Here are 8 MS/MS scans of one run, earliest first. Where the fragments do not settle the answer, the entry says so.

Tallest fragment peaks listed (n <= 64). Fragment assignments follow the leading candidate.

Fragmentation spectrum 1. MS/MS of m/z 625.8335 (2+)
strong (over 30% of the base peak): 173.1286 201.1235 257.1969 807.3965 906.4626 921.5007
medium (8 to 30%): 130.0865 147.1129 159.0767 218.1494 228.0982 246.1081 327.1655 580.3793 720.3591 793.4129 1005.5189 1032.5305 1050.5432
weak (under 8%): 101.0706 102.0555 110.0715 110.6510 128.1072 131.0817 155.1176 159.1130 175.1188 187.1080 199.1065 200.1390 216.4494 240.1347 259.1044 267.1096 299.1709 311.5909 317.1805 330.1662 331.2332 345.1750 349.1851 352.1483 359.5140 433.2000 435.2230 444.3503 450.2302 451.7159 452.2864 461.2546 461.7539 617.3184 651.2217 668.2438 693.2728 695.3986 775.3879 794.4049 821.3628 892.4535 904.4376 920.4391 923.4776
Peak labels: y1 at 147.1129; y2 at 218.1494; y3 at 331.2332; y6 at 695.3986; y8 at 921.5007; y8^2 at 461.2546; y9 at 1050.5432; b2 at 201.1235; b3 at 330.1662; b6 at 693.2728; b7 at 821.3628; b8 at 920.4391; y1-17 at 130.0865; y2-18 at 200.1390; y9-18 at 1032.5305; b8-18^2 at 451.7159; a2 at 173.1286; prec-17^2 at 617.3184; Imm-E at 102.0555
Proposed sequence: TVEPEDKVIAK, carrying a sodium ion in place of a proton (+21.982 Da) at an undetermined site (0.90)
Neutral mass: 1249.652 Da

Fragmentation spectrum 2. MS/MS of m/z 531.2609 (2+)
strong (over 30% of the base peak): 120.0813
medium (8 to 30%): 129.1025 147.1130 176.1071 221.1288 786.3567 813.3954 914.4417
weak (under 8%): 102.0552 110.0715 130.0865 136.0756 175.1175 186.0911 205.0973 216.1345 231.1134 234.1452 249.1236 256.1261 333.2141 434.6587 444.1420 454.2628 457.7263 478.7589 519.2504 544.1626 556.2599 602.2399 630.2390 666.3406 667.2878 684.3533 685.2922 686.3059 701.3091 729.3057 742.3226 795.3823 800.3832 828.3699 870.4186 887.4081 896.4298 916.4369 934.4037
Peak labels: y1 at 147.1130; y2 at 234.1452; y3 at 333.2141; y6 at 684.3533; y7 at 813.3954; y8 at 914.4417; y8^2 at 457.7263; b2 at 249.1236; b5 at 630.2390; b6 at 729.3057; b7 at 828.3699; y1-18 at 129.1025; y1-17 at 130.0865; y2-18 at 216.1345; y6-18 at 666.3406; y7-18 at 795.3823; y8-18 at 896.4298; b2-18 at 231.1134; a2 at 221.1288; a5 at 602.2399; a6 at 701.3091; a7 at 800.3832; Imm-E at 102.0552; Imm-F at 120.0813
Proposed sequence: FTETEVVSK, carrying a sodium ion in place of a proton (+21.982 Da) at an undetermined site (0.90)
Neutral mass: 1060.507 Da

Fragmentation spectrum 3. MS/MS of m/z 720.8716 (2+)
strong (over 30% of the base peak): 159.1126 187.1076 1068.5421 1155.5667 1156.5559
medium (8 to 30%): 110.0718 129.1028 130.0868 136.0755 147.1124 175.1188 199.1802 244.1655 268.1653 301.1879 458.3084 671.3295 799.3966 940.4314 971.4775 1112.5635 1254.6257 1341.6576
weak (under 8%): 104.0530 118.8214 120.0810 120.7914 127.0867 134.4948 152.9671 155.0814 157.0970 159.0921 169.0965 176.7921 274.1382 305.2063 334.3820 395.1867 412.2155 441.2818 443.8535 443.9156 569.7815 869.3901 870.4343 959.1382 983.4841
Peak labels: y1 at 147.1124; y2 at 244.1655; y3 at 301.1879; y7 at 799.3966; y8 at 870.4343; y9 at 971.4775; y10 at 1068.5421; y11 at 1155.5667; y12 at 1254.6257; y13 at 1341.6576; y13^2 at 671.3295; b2 at 187.1076; y1-18 at 129.1028; y1-17 at 130.0868; y11-17^2 at 569.7815; b2-18 at 169.0965; b3-18 at 268.1653; a2 at 159.1126; internal-GP-28 at 127.0867; internal-GP at 155.0814; internal-SVS at 274.1382; Imm-F at 120.0810
Proposed sequence: VSVSPTAFTVEGPK with a sodium ion in place of a proton (+21.982 Da) (unlocalised) (0.90)
Neutral mass: 1439.729 Da

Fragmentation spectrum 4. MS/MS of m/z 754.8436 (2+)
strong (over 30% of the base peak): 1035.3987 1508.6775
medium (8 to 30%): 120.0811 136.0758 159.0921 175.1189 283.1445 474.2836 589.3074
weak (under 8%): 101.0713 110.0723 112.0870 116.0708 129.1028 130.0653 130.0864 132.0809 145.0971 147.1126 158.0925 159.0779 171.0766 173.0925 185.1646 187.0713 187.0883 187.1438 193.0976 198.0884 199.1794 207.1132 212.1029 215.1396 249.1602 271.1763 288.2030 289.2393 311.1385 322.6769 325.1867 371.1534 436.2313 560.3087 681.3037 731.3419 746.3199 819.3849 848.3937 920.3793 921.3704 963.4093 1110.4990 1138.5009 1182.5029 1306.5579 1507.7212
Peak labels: y1 at 175.1189; y2 at 288.2030; y3 at 474.2836; y4 at 589.3074; y11^2 at 681.3037; b2 at 311.1385; b8 at 920.3793; b9 at 1035.3987; y1-17 at 158.0925; y2-17 at 271.1763; y9-17 at 1110.4990; a2 at 283.1445; prec-17^2 at 746.3199; prec at 1508.6775; internal-AS at 159.0779; Imm-R-17 at 112.0870; Imm-F at 120.0811; Imm-Y at 136.0758; Imm-W at 159.0921
Proposed sequence: FYASSINDDWLR and a sodium ion in place of a proton (+21.982 Da), position not fixed by the fragments (0.90)
Neutral mass: 1507.673 Da

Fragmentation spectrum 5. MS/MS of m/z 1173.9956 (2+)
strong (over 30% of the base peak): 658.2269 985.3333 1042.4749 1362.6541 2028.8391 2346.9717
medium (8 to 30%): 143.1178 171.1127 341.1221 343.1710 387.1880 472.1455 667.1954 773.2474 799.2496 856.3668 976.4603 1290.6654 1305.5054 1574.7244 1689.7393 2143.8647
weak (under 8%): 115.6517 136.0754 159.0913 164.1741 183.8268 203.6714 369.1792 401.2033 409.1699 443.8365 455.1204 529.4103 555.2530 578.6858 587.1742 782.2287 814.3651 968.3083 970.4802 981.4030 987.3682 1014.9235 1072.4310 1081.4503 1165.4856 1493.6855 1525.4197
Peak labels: y5 at 658.2269; y6 at 773.2474; y8 at 985.3333; b2 at 171.1127; b4 at 387.1880; b12 at 1362.6541; b14 at 1574.7244; b15 at 1689.7393; b18 at 2028.8391; b18^2 at 1014.9235; y8-17 at 968.3083; b4-18 at 369.1792; a2 at 143.1178; prec-17^2 at 1165.4856; prec at 2346.9717; internal-DAR at 343.1710; internal-DMAD[Cation:Na] at 455.1204; internal-PDDMAD[Cation:Na] at 667.1954; Imm-Y at 136.0754; Imm-W at 159.0913
Proposed sequence: AVTDLYEIDARDPDDMADNW plus a sodium ion in place of a proton (+21.982 Da), site not determined (0.35)
Neutral mass: 2345.977 Da

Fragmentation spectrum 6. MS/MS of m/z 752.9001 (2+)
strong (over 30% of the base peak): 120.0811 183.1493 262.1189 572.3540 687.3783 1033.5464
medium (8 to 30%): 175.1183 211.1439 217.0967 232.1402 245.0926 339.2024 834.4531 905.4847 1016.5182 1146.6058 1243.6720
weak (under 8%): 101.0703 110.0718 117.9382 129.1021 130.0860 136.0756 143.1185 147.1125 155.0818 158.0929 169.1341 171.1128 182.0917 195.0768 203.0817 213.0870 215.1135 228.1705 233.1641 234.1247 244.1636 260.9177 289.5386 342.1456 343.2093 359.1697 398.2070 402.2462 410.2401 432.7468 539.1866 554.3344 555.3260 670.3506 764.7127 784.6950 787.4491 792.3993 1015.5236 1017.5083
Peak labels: y1 at 175.1183; y2 at 232.1402; y4 at 402.2462; y6 at 572.3540; y7 at 687.3783; y8 at 834.4531; y9 at 905.4847; y10 at 1033.5464; y11 at 1146.6058; y12 at 1243.6720; b2 at 262.1189; b3 at 359.1697; y1-17 at 158.0929; y2-17 at 215.1135; y6-17 at 555.3260; y7-17 at 670.3506; y10-17 at 1016.5182; b2-17 at 245.0926; b3-17 at 342.1456; a2 at 234.1247; internal-GL-28 at 143.1185; internal-GL at 171.1128; internal-PI-28 at 183.1493; internal-PI at 211.1439; internal-PIQ at 339.2024; internal-PIQA at 410.2401; Imm-Q at 101.0703; Imm-F at 120.0811
Proposed sequence: FNPIQAFN[Deamidated]GLGIGR (0.99)
Mass error: +1.5 ppm | Matched intensity: 87% | Bond coverage: 10 of 13 | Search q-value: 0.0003 | Neutral mass: 1503.786 Da

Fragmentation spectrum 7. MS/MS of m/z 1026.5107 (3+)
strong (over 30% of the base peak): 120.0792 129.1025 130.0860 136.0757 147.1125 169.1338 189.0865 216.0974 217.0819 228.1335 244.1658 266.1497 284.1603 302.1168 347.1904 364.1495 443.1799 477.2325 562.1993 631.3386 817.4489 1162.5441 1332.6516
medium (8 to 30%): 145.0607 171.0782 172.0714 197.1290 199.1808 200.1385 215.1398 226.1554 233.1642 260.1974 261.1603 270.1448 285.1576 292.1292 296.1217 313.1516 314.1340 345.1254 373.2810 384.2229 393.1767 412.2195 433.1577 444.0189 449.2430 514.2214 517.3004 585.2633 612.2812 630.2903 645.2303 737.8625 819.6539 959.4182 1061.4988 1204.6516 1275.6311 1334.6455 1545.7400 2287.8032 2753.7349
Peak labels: y1 at 147.1125; y3 at 347.1904; y5 at 517.3004; y6 at 631.3386; y8 at 817.4489; y10 at 1061.4988; y11 at 1162.5441; y12 at 1275.6311; y13 at 1332.6516; b2 at 145.0607; b3 at 216.0974; b4 at 313.1516; b5 at 412.2195; b7 at 630.2903; y1-18 at 129.1025; y1-17 at 130.0860; b7-18 at 612.2812; a4 at 285.1576; a5 at 384.2229; internal-PVS-18 at 266.1497; internal-PVS at 284.1603; internal-PGMM[Oxidation] at 433.1577; internal-PGMM[Oxidation]E at 562.1993
Proposed sequence: SGAPVSMPGMM[Oxidation]ETILNLGLTDESVNGLAEK (0.45) or SGAPVSMPGM[Oxidation]METILNLGLTDESVNGLAEK (0.35) or SGAPVSMP[Oxidation]GMMETILNLGLTDESVNGLAEK (0.10)
Localization is not certain.
Neutral mass: 3076.510 Da

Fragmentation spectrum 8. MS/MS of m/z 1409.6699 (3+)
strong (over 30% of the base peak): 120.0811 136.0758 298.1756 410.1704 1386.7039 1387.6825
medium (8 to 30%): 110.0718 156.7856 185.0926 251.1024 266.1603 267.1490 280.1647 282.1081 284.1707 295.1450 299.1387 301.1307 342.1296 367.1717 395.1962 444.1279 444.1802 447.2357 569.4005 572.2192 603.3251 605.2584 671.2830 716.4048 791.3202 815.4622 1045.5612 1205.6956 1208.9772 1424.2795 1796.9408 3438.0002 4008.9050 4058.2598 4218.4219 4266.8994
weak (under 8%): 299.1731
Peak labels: y2 at 284.1707; y3 at 447.2357; y5 at 603.3251; y6 at 716.4048; y7 at 815.4622; y9 at 1045.5612; y12 at 1386.7039; y16 at 1796.9408; b2 at 295.1450; b3 at 410.1704; y2-18 at 266.1603; a2 at 267.1490; internal-PS at 185.0926; internal-PSI-18 at 280.1647; internal-PSI at 298.1756; internal-YH at 301.1307; internal-PEN[Deamidated] at 342.1296; internal-PEN[Deamidated]TE at 572.2192; internal-PGSTFD at 605.2584; internal-PEN[Deamidated]TEV at 671.2830; Imm-H at 110.0718; Imm-F at 120.0811; Imm-Y at 136.0758
Proposed sequence: FFDYYTANPGSTFDADYNLLDPSIIPEN[Deamidated]TEVLGVYHK (0.90)
Mass error: +4.6 ppm | Matched intensity: 67% | Bond coverage: 10 of 36 | Neutral mass: 4225.988 Da

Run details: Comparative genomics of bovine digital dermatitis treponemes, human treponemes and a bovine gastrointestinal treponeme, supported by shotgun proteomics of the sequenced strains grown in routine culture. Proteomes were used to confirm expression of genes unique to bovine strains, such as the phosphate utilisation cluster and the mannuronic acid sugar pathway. Experimental condition: material: cell pellet. Cleaved with trypsin. Analysis was carried out on Q Exactive.